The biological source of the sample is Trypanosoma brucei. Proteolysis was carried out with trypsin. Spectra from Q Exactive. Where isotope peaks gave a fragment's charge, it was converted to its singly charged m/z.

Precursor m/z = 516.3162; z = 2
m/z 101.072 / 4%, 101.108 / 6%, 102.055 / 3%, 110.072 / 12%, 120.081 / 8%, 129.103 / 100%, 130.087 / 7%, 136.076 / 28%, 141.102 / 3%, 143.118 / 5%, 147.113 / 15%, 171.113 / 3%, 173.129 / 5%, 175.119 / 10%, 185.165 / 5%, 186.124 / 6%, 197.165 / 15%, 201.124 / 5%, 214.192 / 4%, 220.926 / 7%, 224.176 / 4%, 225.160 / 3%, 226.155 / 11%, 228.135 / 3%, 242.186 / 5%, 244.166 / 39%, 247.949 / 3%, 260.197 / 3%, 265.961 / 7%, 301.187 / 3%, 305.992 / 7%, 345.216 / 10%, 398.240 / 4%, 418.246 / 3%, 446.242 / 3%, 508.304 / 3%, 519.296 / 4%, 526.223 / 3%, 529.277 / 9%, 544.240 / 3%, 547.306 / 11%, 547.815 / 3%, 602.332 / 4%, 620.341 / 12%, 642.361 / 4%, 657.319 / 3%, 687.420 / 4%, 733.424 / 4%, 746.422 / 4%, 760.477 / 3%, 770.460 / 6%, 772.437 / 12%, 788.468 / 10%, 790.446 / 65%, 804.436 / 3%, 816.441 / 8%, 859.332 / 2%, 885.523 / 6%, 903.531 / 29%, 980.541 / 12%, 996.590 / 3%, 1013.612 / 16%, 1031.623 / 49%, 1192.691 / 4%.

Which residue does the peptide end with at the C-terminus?
Lysine, K.

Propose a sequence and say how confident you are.
KIGLGFATPK (0.99)

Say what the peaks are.
101.11 = a1 | 120.08 = imm. F | 129.10 = y1-H2O | 130.09 = y1-NH3 | 143.12 = int IG-CO | 147.11 = y1 | 171.11 = int IG | 214.19 = a2 | 224.18 = b2-H2O | 225.16 = b2-NH3 | 226.16 = b5-H2O^2+ | 228.14 = int GLG | 242.19 = b2 | 244.17 = y2 | 345.22 = y3 | 398.24 = y4-H2O | 602.33 = y6-H2O | 620.34 = y6 | 687.42 = b7 | 733.42 = y7 | 760.48 = a8 | 770.46 = b8-H2O | 772.44 = y8-H2O | 788.47 = b8 | 790.45 = y8 | 885.52 = b9 | 903.53 = y9 | 1031.62 = prec

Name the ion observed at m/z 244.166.
The ion observed at m/z 244.166 is y2. It represents the last 2 residues (PK), charge 1+.

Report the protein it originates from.
40S ribosomal proteins S11, putative (Tb10.70.7695, Q38CI4), residues 53 to 62 (not unique: other genes encoding it, 1).

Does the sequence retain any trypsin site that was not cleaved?
It contains 1, located after K1.

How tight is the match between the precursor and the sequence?
Theoretical m/z = 516.3160, thus error = +0.3 ppm.